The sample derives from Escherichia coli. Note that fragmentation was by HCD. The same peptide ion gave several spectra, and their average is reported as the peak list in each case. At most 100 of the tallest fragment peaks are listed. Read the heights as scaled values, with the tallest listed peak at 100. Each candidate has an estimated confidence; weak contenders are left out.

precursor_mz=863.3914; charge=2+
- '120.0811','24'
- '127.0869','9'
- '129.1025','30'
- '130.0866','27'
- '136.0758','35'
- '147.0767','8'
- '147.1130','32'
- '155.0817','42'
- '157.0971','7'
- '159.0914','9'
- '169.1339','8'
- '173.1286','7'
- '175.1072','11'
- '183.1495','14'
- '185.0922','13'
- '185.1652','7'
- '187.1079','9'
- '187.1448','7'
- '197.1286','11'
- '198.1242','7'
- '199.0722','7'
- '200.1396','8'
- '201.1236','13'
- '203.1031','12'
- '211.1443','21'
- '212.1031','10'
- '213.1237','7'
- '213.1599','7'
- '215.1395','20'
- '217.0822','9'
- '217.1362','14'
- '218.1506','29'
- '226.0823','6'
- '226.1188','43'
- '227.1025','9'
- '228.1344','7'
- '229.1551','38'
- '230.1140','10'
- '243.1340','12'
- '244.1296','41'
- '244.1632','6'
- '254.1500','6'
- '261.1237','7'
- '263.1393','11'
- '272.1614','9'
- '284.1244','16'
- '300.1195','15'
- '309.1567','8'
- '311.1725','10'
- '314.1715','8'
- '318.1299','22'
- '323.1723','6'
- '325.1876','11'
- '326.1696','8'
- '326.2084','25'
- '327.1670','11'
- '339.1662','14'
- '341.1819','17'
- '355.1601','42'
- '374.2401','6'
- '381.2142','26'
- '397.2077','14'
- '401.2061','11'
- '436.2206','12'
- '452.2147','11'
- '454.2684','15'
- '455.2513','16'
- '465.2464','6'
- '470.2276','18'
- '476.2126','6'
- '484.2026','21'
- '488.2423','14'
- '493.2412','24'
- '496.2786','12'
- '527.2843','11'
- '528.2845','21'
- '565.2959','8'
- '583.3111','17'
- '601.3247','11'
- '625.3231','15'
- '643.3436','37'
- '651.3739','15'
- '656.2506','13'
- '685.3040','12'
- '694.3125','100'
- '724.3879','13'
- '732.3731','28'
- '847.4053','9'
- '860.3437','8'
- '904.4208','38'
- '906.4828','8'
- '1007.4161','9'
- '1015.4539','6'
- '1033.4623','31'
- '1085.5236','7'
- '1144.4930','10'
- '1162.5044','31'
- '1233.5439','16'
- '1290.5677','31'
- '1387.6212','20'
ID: Q[Gln->pyro-Glu]NLPGAEEGDGFFYAK
Confidence: 0.99
PTMs: cyclisation to pyroglutamate on Q1
Explained intensity: 47%
Backbone bonds with an ion: 13 of 15
Order not fixed by the main ion series: Q1-N2, G11-F12
Marked peaks:
- 120.08: Imm-F
- 129.10: y(1)-H2O
- 130.09: y(1)-NH3
- 136.08: Imm-Y
- 147.11: y(1)
- 200.14: y(2)-H2O
- 201.12: y(2)-NH3
- 218.15: y(2)
- 226.08: b(2)
- 226.12: internal PGA
- 311.17: a(3)
- 325.19: internal NLP
- 339.17: b(3)
- 355.16: internal PGAE
- 381.21: y(3)
- 436.22: b(4)
- 465.25: a(5)
- 476.21: b(5)-NH3
- 484.20: internal PGAEE
- 493.24: b(5)
- 528.28: y(4)
- 685.30: y(13)-H2O 2+
- 694.31: y(13) 2+
- 732.37: y(6)
- 847.41: y(7)
- 904.42: y(8)
- 1015.45: y(9)-H2O
- 1033.46: y(9)
- 1144.49: y(10)-H2O
- 1162.50: y(10)
- 1233.54: y(11)
- 1290.57: y(12)
- 1387.62: y(13)